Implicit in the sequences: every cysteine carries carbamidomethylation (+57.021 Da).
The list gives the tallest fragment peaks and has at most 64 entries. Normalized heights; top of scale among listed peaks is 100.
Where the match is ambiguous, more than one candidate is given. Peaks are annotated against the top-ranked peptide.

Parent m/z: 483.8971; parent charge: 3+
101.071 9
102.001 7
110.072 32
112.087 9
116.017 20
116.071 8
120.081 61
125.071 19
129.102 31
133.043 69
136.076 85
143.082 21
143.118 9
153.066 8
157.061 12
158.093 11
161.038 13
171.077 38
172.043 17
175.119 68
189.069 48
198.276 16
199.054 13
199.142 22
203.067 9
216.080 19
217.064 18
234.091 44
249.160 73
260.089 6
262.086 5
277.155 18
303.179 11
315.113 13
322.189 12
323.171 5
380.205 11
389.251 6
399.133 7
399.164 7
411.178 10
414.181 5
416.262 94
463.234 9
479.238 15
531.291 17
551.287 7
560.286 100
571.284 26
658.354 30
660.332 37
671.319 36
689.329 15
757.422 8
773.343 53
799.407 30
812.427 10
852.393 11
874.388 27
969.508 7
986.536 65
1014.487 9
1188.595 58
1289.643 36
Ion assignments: y1 (175.119); y2 (303.179); y3 (416.262); y4 (531.291); y5 (660.332); y8 (986.536); y9++ (551.287); y10 (1188.595); y11 (1289.643); b2 (262.086); y1-NH3 (158.093); y6-NH3 (799.407); y8-NH3 (969.508); a1 (133.043); a2 (234.091); int SDG (260.089); imm(Q) (101.071); imm(R-NH3) (112.087)
Candidate peptides:
1) CTSDGLREDLQR: 0.99
Chemical formula: C56H96N20O23S | Theoretical neutral mass: 1448.6678 Da | Error: +1.2 ppm | Bond coverage: 9 of 11 | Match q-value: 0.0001 | Precursor neutral mass: 1448.669 Da | Stretches of unproven order: G5-R7
Likely interfering peptide: LYEPGCVK, charge 2, m/z 483.24; its peaks: b2 (277.155); y4 (463.234); y5 (560.286); y6 (689.329); y7 (852.393)

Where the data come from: Species: Schistosoma mansoni. Experimental condition: material: esophageal fragment; time: adult, 45 days after mouse infection. Protease for the digest: trypsin.